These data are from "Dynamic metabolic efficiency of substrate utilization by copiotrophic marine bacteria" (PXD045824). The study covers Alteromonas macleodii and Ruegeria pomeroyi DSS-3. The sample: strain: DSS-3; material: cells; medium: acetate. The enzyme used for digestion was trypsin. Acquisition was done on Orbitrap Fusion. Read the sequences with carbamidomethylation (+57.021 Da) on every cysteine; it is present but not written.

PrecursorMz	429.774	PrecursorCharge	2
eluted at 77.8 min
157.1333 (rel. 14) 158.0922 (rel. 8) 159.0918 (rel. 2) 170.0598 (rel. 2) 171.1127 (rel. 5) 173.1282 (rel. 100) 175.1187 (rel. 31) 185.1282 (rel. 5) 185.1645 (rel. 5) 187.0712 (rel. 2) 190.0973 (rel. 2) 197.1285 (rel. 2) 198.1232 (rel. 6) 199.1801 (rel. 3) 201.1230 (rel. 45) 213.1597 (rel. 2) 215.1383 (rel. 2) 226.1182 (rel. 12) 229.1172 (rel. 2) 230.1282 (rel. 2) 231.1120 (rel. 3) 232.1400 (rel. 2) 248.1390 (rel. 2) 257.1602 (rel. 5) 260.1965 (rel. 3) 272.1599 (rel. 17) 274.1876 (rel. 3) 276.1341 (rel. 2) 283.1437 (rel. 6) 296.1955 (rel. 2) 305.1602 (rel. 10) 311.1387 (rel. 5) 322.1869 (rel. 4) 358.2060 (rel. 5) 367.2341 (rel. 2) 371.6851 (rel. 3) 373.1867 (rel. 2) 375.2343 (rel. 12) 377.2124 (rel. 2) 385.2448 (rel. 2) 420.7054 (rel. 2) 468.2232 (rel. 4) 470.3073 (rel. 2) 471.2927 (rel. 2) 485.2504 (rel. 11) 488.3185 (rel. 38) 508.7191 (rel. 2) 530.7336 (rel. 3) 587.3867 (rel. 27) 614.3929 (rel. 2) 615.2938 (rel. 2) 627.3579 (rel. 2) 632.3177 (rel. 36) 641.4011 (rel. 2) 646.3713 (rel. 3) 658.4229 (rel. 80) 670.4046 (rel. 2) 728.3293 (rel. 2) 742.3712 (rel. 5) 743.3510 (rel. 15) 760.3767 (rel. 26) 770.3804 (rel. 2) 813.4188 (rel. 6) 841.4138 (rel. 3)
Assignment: SLAVLTVR
Chance of being right: 99%
Close rivals: none in contention
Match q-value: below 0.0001
Taxon: Ruegeria pomeroyi
Observed mass: 857.533 Da
Ion assignments: 157.1333 int(LA-CO), 158.0922 y1-NH3, 171.1127 int(AV), 173.1282 a2, 175.1187 y1, 185.1282 int(LA), 185.1645 int(VL-CO), 197.1285 int(LT-H2O), 201.1230 b2, 213.1597 int(VL), 215.1383 int(LT), 257.1602 y2-NH3, 272.1599 b3, 274.1876 y2, 358.2060 y3-NH3, 375.2343 y3, 385.2448 int(AVLT), 470.3073 y4-H2O, 471.2927 y4-NH3, 488.3185 y4, 587.3867 y5, 641.4011 y6-NH3, 658.4229 y6